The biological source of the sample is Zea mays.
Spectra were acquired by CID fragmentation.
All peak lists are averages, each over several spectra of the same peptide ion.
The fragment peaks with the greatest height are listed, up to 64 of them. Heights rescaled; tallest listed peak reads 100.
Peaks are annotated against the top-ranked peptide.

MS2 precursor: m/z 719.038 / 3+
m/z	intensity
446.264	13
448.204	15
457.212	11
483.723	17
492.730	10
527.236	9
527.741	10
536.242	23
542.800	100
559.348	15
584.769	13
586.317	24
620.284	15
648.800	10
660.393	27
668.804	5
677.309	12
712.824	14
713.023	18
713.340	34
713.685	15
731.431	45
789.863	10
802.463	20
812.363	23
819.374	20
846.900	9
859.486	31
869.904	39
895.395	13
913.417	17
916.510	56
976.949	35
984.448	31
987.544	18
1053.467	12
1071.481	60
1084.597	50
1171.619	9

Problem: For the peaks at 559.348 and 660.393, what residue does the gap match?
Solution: Gap 101.045: threonine (T), residue mass 101.048.

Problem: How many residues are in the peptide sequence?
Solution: 23 amino acid residues.

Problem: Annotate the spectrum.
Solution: y4 at 446.264, y5 +L at 559.348, y6 +T at 660.393, y7 +A at 731.431, y8 +A at 802.463, y9 +G at 859.486, y10 +G at 916.510, y11 +A at 987.544, y12 +P at 1084.597, y12++ at 542.800, y13 +S at 1171.619, y13++ at 586.317, b8 at 812.363, b9 +T at 913.417, b9++ at 457.212, b10 +A at 984.448, b10++ at 492.730, b11 +S at 1071.481, b11++ at 536.242, b12++ +P at 584.769, b13++ +A at 620.284, b14++ +G at 648.800, b15++ +G at 677.309, b16++ +A at 712.824, b9-H2O at 895.395, b9-H2O++ at 448.204, b10-H2O++ at 483.723, b11-H2O at 1053.467, b11-H2O++ at 527.236, b15-NH3++ at 668.804, b18-H2O++ at 789.863, b19-NH3++ at 846.900, p-H2O+++ at 713.023, p-NH3+++ at 713.340, b11-H2O++ iso1 at 527.741, p-NH3+++ iso1 at 713.685

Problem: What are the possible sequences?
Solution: KPDEN(deam)GAVTASPAGGAATLGLTR
Assignment confidence: 0.99

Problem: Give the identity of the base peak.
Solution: Peak m/z 542.800 -> y12++: the last 12 residues (PAGGAATLGLTR), charge 2+.

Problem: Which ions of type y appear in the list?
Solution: y4, y5, y6, y7, y8, y9, y10, y11, y12 and y13.

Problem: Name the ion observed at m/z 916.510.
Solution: m/z 916.510 represents y10, namely the last 10 residues (GGAATLGLTR), charge 1+.